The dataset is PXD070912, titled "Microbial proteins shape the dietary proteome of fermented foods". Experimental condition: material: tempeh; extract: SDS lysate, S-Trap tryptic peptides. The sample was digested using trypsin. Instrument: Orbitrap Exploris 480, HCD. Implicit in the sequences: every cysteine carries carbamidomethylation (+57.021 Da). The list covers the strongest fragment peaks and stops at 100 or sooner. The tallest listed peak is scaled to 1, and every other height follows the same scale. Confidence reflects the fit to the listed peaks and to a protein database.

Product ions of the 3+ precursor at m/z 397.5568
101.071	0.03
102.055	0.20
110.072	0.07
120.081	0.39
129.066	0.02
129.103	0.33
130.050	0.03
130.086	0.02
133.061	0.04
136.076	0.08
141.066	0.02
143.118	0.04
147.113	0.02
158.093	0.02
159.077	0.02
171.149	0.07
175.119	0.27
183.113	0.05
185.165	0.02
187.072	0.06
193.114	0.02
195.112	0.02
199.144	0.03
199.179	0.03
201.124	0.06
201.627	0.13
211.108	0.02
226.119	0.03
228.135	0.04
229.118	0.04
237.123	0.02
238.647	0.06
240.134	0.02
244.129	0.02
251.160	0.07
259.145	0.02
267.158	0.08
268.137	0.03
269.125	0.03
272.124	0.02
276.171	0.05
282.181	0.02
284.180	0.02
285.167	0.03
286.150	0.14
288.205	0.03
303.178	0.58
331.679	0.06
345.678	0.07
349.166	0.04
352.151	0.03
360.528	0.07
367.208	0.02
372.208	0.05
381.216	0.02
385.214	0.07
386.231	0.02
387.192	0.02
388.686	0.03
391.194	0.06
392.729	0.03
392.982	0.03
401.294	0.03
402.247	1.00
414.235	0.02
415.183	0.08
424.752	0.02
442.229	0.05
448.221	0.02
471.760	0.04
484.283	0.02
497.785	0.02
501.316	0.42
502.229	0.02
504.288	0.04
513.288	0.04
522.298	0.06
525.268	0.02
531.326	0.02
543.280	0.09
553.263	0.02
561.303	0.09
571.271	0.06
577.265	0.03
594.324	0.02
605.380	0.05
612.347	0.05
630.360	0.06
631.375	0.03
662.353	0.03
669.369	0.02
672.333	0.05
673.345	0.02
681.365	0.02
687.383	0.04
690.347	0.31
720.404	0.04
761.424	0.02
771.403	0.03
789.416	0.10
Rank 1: FKDLGEVVQR
Probability: 99%
PTMs: none
Elemental formula: C53H87N15O16
Calculated mass: 1189.6455 Da
Error: +2.6 ppm
Share of listed intensity explained: 68%
Backbone bonds with an ion: 9 of 9
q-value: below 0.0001
Order not shown by the fragments: none
Peak identities:
- 101.07: imm(Q)
- 102.06: imm(E)
- 120.08: imm(F)
- 158.09: y1-NH3+
- 159.08: internal GE-CO
- 171.15: internal VV-CO
- 175.12: y1+
- 187.07: internal GE
- 193.11: y3-NH3++
- 199.14: internal VV
- 201.12: internal DL-CO
- 201.63: y3++
- 228.14: internal VQ
- 229.12: internal DL
- 244.13: b4-NH3++
- 251.16: y4++
- 259.15: b2-NH3+
- 276.17: b2+
- 285.17: y2-H2O+
- 286.15: y2-NH3+
- 303.18: y2+
- 345.68: b6++
- 391.19: b3+
- 402.25: y3+
- 414.24: internal KDLG
- 415.18: internal DLGE
- 501.32: y4+
- 504.29: b4+
- 513.29: y9-H2O++
- 522.30: y9++
- 561.30: b5+
- 612.35: y5-H2O+
- 630.36: y5+
- 662.35: a6+
- 669.37: y6-H2O+
- 672.33: b6-H2O+
- 687.38: y6+
- 690.35: b6+
- 761.42: a7+
- 771.40: b7-H2O+
- 789.42: b7+